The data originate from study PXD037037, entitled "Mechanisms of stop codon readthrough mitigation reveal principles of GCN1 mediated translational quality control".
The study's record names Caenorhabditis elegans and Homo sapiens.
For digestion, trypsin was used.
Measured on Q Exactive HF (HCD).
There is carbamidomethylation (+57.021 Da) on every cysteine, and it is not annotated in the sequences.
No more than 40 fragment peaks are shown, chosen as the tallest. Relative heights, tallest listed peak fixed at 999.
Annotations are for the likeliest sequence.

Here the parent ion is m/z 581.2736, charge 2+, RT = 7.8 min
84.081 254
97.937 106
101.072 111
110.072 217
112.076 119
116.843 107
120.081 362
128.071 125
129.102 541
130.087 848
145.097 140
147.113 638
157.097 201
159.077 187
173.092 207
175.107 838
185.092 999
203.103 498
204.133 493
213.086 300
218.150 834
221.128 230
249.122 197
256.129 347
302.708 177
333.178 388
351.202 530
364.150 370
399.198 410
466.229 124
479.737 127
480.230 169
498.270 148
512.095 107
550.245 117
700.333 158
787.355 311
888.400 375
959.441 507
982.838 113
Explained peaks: 147.11: y1+ +K; 399.20: y3+ +HD; 498.27: y4+ +V; 700.33: y6+ +SD; 787.36: y7+ +S; 888.40: y8+ +T; 959.44: y9+ +A; 480.23: y9++; 203.10: b2+ +TT; 129.10: y1-H2O+; 130.09: y1-NH3+; 185.09: b2-H2O+; 256.13: b3-H2O+; 175.11: a2+; 145.10: TA-CO internal; 173.09: TA internal; 84.08: immonium K-NH3; 110.07: immonium H
Likeliest peptide: TTATSSDVHDK
Reliability: near certain, 99%
Mods: none
Formula: C46H76N14O21
Calculated mass: 1160.5309 Da
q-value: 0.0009
From protein: Exportin-7 (xpo-7, Q18476)
Location: 507-517
Protein's organism: Caenorhabditis elegans
Neutral mass: 1160.533 Da